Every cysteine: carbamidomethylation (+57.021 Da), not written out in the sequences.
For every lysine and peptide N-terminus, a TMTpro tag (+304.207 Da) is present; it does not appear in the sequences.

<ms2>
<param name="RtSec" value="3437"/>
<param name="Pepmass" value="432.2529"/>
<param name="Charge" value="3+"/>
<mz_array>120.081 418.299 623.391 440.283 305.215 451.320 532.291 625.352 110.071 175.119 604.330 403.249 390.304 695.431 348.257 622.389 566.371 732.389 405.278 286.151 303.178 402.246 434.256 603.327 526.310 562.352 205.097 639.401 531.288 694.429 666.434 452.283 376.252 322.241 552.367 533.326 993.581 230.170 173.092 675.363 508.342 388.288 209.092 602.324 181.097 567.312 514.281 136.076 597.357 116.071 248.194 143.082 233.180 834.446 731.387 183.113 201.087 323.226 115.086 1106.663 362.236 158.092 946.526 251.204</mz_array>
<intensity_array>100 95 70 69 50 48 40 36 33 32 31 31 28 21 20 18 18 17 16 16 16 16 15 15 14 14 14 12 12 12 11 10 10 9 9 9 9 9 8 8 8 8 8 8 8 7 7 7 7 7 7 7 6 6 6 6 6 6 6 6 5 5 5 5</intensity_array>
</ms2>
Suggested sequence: LFGAAEVQR (confidence 99%)
Monoisotopic mass: 1293.7366 Da; Precursor error: +0.2 ppm; Bonds covered: 7 of 8; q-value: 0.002; Order taken from the database: F2-G3
What each peak is: 120.081 -> immonium F, 158.092 -> y1-NH3+, 175.119 -> y1+, 286.151 -> y2-NH3+, 303.178 -> y2+, 305.215 -> cleaved tag, 390.304 -> a1+, 402.246 -> y3+, 418.299 -> b1+, 531.288 -> y4+, 602.324 -> y5+, 622.389 -> b3+

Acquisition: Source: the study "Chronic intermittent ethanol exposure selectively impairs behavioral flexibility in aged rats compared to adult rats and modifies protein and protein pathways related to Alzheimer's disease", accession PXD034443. The sample under study is from Rattus norvegicus. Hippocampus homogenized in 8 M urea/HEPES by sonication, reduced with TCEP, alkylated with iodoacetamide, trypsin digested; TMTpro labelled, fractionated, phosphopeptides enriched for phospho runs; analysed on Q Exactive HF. The sample: material: hippocampus; time: aged (70 weeks old at start); tmt mix: ethanol gavage and water gavage rats; fraction: 10. The peptides result from digestion with trypsin. Acquisition instrument: Q Exactive HF.